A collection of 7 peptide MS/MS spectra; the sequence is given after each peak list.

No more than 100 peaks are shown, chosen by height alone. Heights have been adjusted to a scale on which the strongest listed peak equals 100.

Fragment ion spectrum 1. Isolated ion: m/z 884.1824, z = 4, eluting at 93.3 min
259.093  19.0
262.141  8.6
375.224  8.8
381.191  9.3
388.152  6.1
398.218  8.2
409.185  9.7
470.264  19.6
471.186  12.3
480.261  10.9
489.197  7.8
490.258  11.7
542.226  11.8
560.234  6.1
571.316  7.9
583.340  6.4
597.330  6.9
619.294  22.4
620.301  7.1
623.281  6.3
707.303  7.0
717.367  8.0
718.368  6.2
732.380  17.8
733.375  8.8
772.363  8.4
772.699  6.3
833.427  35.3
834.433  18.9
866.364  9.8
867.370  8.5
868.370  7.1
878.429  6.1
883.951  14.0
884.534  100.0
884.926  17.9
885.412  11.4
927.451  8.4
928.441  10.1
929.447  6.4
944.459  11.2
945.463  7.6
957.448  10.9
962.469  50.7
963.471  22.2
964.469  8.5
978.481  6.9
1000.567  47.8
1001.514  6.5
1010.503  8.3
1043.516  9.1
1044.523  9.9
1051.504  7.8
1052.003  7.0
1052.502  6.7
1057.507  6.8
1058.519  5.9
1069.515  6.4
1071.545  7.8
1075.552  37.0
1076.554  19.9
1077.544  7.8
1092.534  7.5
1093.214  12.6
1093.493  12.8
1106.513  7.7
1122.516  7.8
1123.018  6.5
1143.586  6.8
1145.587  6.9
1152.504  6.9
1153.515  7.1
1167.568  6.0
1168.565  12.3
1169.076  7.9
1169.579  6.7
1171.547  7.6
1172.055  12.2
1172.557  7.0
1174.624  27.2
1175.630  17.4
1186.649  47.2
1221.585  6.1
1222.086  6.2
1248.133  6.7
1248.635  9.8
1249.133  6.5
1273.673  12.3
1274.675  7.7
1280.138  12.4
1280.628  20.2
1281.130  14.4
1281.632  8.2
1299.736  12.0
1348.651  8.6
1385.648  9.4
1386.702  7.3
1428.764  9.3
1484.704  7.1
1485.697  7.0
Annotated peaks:
262.141: y2
375.224: y3
490.258: y4
619.294: y5
732.380: y6
833.427: y7
962.469: y8
1075.552: y9
1174.624: y10
1273.673: y11
1280.138: y21++
1348.651: y22++
1043.516: y26+++
1092.534: y27+++
259.093: b2
944.459: y8-H2O
1248.133: y21-CH4SO++
388.152: b3-H2O
489.197: b4-H2O
560.234: b5-H2O
707.303: b6-H2O
957.448: b8-H2O
1122.516: b18-NH3++
1171.547: b19-H2O++
1172.055: b19-NH3++
1221.585: b20-NH3++
398.218: internal-FLH
620.301: y5 13C
834.433: y7 13C
945.463: y8-H2O 13C
963.471: y8 13C
964.469: y8 13C2
1076.554: y9 13C
1123.018: b18-NH3++ 13C
1172.557: b19-NH3++ 13C
1175.630: y10 13C
1222.086: b20-NH3++ 13C
1248.635: y21-CH4SO++ 13C
1249.133: y21-CH4SO++ 13C2
1274.675: y11 13C
Proposed peptide: EEFTAFLHPEEFEHM[+15.9949]KEIVVLETLEDIDK
Confidence in the match: confident, 99%
PTMs: oxidation on M15; Monoisotopic mass: 3532.6960 Da; Bonds covered: 14 of 28

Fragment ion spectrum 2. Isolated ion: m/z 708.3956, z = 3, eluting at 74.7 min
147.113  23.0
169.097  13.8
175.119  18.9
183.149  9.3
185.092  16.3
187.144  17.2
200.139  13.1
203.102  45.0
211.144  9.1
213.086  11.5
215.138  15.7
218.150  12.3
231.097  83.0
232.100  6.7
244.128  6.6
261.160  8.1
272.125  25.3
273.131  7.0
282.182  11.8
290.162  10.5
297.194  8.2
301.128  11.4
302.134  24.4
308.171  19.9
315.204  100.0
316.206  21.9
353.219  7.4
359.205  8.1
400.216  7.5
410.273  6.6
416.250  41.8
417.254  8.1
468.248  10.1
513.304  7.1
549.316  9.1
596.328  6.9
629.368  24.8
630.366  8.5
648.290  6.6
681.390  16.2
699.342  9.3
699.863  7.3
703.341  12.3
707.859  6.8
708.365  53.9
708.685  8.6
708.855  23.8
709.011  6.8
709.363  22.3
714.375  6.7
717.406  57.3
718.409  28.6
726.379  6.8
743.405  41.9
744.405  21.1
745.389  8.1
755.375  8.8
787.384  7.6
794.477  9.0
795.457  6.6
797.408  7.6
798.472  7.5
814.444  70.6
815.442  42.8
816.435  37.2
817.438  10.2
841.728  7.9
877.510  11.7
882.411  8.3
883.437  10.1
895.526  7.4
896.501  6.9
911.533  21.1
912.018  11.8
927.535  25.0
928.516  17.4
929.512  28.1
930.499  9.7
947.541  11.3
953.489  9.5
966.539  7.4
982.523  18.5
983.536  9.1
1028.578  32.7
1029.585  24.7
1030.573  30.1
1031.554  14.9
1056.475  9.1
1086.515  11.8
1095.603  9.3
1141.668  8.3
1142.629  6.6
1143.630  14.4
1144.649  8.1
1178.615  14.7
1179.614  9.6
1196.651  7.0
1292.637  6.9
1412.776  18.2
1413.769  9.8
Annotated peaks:
147.113: y1
218.150: y2
315.204: y3
416.250: y4
629.368: y6
743.405: y7
814.444: y8
927.535: y9
1028.578: y10
1141.668: y11
1412.776: y14
911.533: y18++
231.097: b2
302.134: b3
982.523: b10
1095.603: b11
1196.651: b12
200.139: y2-H2O
297.194: y3-H2O
726.379: y7-NH3
797.408: y8-NH3
213.086: b2-H2O
203.102: a2
169.097: internal-AP
183.149: internal-PL-CO
187.144: internal-LT-CO
211.144: internal-PL
215.138: internal-LT
244.128: internal-KD
272.125: internal-DGV
282.182: internal-APL
353.219: internal-APLA
400.216: internal-KDGV
410.273: internal-PLAK
232.100: b2 13C
273.131: internal-DGV 13C
316.206: y3 13C
417.254: y4 13C
630.366: y6 13C
744.405: y7 13C
815.442: y8 13C
1029.585: y10 13C
1413.769: y14 13C
Proposed peptide: TEAPLAKDGVLTLANNVTPAK
Confidence in the match: confident, 99%
PTMs: none; Monoisotopic mass: 2122.1634 Da; Bonds covered: 13 of 20

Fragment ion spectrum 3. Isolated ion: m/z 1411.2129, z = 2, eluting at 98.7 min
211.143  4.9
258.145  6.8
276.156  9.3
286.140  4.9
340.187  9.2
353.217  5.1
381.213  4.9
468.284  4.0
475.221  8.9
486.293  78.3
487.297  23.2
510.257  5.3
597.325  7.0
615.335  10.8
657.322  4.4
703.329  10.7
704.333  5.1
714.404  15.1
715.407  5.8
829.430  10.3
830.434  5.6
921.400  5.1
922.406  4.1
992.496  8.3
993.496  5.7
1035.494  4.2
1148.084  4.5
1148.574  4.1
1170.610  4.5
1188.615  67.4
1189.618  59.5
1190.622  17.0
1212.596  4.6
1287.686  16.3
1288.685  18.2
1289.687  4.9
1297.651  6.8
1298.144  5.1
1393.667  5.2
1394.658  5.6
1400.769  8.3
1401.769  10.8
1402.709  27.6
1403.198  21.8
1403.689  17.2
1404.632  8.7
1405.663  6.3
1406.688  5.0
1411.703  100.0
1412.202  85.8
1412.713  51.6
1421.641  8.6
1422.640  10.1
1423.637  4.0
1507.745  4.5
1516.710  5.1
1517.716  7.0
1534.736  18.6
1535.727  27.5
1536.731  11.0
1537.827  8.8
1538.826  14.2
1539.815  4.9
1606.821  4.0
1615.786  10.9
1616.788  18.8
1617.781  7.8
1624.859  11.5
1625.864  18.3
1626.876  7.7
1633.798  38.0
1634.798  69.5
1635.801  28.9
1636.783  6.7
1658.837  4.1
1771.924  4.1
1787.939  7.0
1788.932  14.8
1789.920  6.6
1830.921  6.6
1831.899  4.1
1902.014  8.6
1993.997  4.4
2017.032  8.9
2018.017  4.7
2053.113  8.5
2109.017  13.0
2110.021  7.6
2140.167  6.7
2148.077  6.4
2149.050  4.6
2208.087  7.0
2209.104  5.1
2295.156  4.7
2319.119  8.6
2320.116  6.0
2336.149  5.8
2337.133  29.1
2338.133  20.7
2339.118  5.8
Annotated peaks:
276.156: y2
486.293: y4
615.335: y5
714.404: y6
829.430: y7
992.496: y8
1188.615: y10
1287.686: y11
1400.769: y12
1537.827: y13
1624.859: y14
1787.939: y15
286.140: b3
921.400: b8
1421.641: b12
1534.736: b13
1633.798: b14
468.284: y4-H2O
597.325: y5-H2O
1170.610: y10-H2O
381.213: b4-H2O
510.257: b5-H2O
657.322: b6-H2O
1516.710: b13-H2O
1615.786: b14-H2O
258.145: a3
211.143: internal-PL
340.187: internal-EPL
475.221: internal-PVYD
703.329: internal-PVYDVE
487.297: y4 13C
704.333: internal-PVYDVE 13C
715.407: y6 13C
830.434: y7 13C
922.406: b8 13C
993.496: y8 13C
1189.618: y10 13C
1190.622: y10 13C2
1288.685: y11 13C
1289.687: y11 13C2
1401.769: y12 13C
1422.640: b12 13C
1423.637: b12 13C2
1517.716: b13-H2O 13C
1535.727: b13 13C
1536.731: b13 13C2
1538.826: y13 13C
1616.788: b14-H2O 13C
1617.781: b14-H2O 13C2
1625.864: y14 13C
1626.876: y14 13C2
1634.798: b14 13C
1635.801: b14 13C2
1788.932: y15 13C
1789.920: y15 13C2
Proposed peptide: EVGIEFMDLYSHLVPVYDVEPLEK
Confidence in the match: confident, 99%
PTMs: none; Monoisotopic mass: 2820.3932 Da; Bonds covered: 14 of 23

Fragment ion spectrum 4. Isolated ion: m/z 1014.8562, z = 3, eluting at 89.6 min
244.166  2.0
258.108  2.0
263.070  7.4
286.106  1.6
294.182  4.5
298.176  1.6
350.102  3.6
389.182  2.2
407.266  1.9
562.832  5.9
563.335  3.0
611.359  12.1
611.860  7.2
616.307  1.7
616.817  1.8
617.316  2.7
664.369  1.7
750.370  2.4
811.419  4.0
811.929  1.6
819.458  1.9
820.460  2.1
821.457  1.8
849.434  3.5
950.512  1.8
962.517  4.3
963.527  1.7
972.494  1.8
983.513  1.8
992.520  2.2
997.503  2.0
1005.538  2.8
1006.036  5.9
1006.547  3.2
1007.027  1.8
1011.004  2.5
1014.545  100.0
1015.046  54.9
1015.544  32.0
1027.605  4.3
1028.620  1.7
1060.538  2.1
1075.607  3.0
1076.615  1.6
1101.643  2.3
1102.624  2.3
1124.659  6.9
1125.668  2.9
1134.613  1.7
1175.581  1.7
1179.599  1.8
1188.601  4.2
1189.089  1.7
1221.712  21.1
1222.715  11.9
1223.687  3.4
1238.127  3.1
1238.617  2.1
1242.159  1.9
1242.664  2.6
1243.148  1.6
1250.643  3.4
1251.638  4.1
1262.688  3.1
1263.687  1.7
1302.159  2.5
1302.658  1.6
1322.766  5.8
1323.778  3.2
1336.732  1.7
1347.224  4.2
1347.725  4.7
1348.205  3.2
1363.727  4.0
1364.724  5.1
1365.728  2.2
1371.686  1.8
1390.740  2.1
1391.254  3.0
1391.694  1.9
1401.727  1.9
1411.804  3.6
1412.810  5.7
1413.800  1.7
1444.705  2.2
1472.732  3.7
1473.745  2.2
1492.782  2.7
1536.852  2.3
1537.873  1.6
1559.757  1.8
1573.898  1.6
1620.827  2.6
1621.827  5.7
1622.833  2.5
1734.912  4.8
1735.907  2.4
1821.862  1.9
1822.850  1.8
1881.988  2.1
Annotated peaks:
1027.605: y9
1124.659: y10
562.832: y10++
1221.712: y11
611.359: y11++
1322.766: y12
1536.852: y14
1242.159: y23++
1347.224: y25++
1390.740: y26++
263.070: b2
350.102: b3
286.106: b3-CH4SO
298.176: internal-SPL
563.335: y10++ 13C
611.860: y11++ 13C
1125.668: y10 13C
1222.715: y11 13C
1242.664: y23++ 13C
1323.778: y12 13C
1347.725: y25++ 13C
1391.254: y26++ 13C
Proposed peptide: DM[+15.9949]SPLSETEMALGKDVTPPPETEVVLIK
Confidence in the match: probable, 90%
PTMs: oxidation on M2; Monoisotopic mass: 3041.5189 Da; Bonds covered: 8 of 27

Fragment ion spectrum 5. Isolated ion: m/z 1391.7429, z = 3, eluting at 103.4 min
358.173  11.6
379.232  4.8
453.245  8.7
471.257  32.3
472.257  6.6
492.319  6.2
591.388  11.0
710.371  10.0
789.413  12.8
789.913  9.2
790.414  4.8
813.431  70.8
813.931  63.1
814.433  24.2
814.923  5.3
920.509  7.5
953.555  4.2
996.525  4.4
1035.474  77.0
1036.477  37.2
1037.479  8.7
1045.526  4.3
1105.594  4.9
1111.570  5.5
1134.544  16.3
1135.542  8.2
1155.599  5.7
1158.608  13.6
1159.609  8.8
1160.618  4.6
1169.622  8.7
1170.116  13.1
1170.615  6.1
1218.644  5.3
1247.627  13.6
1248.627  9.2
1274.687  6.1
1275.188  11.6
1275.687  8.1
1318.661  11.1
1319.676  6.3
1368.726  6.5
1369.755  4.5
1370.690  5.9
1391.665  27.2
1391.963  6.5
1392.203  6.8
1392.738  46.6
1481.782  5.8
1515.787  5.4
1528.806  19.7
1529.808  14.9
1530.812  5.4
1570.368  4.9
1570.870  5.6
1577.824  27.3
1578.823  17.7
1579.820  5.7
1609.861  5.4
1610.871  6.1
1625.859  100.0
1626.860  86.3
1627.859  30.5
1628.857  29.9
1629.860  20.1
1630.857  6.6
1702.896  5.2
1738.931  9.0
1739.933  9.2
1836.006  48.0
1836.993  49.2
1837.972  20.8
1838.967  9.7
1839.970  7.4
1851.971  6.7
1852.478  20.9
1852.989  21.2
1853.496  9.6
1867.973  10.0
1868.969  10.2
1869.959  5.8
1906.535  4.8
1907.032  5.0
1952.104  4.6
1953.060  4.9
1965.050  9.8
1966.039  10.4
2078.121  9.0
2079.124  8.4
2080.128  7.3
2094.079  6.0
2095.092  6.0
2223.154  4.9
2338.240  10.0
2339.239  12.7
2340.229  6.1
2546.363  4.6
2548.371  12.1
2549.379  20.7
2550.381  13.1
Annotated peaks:
1035.474: y8
1134.544: y9
1247.627: y10
1318.661: y11
1528.806: y13
1625.859: y14
813.431: y14++
1738.931: y15
1836.006: y16
1965.050: y17
2094.079: y18
1851.971: y32++
358.173: b3
471.257: b4
996.525: b9
1111.570: b10
1368.726: b12
1515.787: b13
814.923: b14++
1952.104: b17
2338.240: b20
1169.622: b20++
2548.371: b22
1274.687: b22++
453.245: b4-H2O
1610.871: b14-H2O
1609.861: b29-NH3++
379.232: internal-PPLA
492.319: internal-PPLAL
591.388: internal-PPLALV
710.371: internal-PILQEE
472.257: b4 13C
813.931: y14++ 13C
814.433: y14++ 13C2
1036.477: y8 13C
1037.479: y8 13C2
1135.542: y9 13C
1170.116: b20++ 13C
1170.615: b20++ 13C2
1248.627: y10 13C
1275.188: b22++ 13C
1275.687: b22++ 13C2
1319.676: y11 13C
1529.808: y13 13C
1530.812: y13 13C2
1626.860: y14 13C
1627.859: y14 13C2
1628.857: y14 13C3
1739.933: y15 13C
1852.478: y32++ 13C
1852.989: y32++ 13C2
1853.496: y32++ 13C3
1966.039: y17 13C
2095.092: y18 13C
2339.239: b20 13C
2340.229: b20 13C2
2549.379: b22 13C
2550.381: b22 13C2
Proposed peptide: DNKIPSDLLDKEFLPILQEEPLPPLALVPFTEEEQR
Confidence in the match: confident, 99%
PTMs: none; Monoisotopic mass: 4172.1933 Da; Bonds covered: 18 of 35

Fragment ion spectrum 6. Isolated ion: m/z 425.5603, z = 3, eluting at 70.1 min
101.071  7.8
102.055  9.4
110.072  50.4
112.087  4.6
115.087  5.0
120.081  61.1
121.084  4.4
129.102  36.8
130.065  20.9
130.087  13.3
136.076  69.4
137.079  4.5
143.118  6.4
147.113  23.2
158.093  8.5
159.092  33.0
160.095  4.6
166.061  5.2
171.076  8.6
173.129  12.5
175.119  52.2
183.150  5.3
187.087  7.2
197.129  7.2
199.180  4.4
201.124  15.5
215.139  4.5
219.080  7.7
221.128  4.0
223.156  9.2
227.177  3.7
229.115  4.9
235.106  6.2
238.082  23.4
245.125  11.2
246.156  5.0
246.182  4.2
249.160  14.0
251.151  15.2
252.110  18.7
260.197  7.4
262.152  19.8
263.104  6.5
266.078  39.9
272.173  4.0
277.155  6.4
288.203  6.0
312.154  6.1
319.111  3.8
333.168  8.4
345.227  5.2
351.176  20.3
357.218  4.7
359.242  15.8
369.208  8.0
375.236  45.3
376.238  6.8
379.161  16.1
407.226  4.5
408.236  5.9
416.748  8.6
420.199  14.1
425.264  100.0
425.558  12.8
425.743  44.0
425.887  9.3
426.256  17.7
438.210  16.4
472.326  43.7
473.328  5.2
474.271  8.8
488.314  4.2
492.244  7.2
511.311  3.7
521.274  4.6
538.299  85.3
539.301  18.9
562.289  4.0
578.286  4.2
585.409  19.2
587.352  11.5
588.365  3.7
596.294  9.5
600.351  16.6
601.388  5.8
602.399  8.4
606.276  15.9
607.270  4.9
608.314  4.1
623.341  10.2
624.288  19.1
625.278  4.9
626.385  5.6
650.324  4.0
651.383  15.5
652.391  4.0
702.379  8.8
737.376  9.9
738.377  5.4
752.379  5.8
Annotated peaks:
175.119: y1
262.152: y2
375.236: y3
538.299: y4
651.383: y5
252.110: b2
351.176: b3
438.210: b4
624.288: b5
737.376: b6
158.093: y1-NH3
245.125: y2-NH3
521.274: y4-NH3
333.168: b3-H2O
420.199: b4-H2O
606.276: b5-H2O
596.294: a5
425.558: parent+++
173.129: internal-LS-CO
201.124: internal-LS
249.160: internal-LY-CO
277.155: internal-LY
110.072: imm H
112.087: imm R-NH3
136.076: imm Y
159.092: imm W
137.079: imm Y 13C
160.095: imm W 13C
376.238: y3 13C
539.301: y4 13C
652.391: y5 13C
738.377: b6 13C
Proposed peptide: HNVSWLYLSR
Confidence in the match: confident, 99%
PTMs: none; Monoisotopic mass: 1273.6568 Da; Bonds covered: 8 of 9

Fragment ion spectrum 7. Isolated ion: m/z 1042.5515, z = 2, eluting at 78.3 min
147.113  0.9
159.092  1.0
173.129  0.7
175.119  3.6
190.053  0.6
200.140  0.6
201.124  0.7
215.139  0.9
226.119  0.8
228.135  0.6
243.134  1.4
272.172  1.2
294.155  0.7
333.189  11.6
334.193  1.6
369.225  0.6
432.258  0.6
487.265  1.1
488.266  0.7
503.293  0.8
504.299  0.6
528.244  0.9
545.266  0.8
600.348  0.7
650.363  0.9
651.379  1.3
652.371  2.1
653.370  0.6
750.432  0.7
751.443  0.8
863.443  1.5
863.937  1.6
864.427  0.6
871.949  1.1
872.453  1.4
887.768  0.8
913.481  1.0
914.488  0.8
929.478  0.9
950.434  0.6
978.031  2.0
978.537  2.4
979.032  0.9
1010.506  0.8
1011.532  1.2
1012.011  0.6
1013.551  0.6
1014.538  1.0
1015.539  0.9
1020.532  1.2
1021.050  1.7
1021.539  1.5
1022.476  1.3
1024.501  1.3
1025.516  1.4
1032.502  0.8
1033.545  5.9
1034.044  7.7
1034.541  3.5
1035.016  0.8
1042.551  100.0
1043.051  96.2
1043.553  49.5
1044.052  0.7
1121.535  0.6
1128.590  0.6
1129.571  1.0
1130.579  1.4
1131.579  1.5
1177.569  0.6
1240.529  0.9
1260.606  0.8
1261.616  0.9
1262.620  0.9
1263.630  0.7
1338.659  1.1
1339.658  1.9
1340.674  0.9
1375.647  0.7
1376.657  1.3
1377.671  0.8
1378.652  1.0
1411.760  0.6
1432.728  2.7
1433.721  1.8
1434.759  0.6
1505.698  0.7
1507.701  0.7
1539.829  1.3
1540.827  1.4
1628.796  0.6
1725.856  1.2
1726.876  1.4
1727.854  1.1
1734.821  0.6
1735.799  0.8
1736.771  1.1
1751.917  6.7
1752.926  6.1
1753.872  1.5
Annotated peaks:
175.119: y1
333.189: y3
545.266: y5
1022.476: y8
1121.535: y9
1432.728: y12
871.949: y15++
978.031: y17++
243.134: b2
652.371: b6
1411.760: b12
1539.829: b13
1751.917: b15
528.244: y5-NH3
1628.796: y14-NH3
1725.856: y15-NH3
863.443: y15-NH3++
215.139: a2
1033.545: parent-H2O++
1042.551: parent++
226.119: internal-QP
159.092: imm W
334.193: y3 13C
653.370: b6 13C
863.937: y15-NH3++ 13C
872.453: y15++ 13C
978.537: y17++ 13C
979.032: y17++ 13C2
1034.044: parent-H2O++ 13C
1034.541: parent-H2O++ 13C2
1043.051: parent++ 13C
1043.553: parent++ 13C2
1044.052: parent++ 13C3
1433.721: y12 13C
1540.827: b13 13C
1752.926: b15 13C
Proposed peptide: ELVPGRPTLVWYQPDGTR
Confidence in the match: confident, 99%
PTMs: none; Monoisotopic mass: 2083.0851 Da; Bonds covered: 10 of 17

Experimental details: Species of origin: Homo sapiens. The study examines how H3.3K27M oncohistones drive CREB5/ID1 expression to sustain stem-like states in diffuse intrinsic pontine glioma (DIPG) cells, and how CREB5 works with the chromatin remodeler BRG1. This dataset is an anti-Flag immunoprecipitation mass spectrometry experiment in DIPG cells, comparing a Flag-tagged bait with an empty vector control. The protein sample was treated with trypsin for digestion. Spectra were acquired by HCD fragmentation; the instrument was Q Exactive HF.